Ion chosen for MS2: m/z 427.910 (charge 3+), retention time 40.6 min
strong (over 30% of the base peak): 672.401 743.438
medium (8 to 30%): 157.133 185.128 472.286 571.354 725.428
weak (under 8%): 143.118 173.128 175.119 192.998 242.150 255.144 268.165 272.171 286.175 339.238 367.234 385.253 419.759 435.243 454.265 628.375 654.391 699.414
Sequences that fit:
- ALKPEATVAEPR: 85%
Elemental formula: C56H96N16O18
Bonds covered: 3 of 11
Taxon: Mus musculus
Stretches of unproven order: A1-L2, K3-E10
Fragment matches: a2 (157.133), y1 (175.119), b2 (185.128), y2-NH3 (255.144), y2 (272.171)

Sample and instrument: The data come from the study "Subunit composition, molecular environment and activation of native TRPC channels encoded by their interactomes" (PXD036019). Species in the dataset: Mus musculus and Rattus norvegicus. The protease here was trypsin.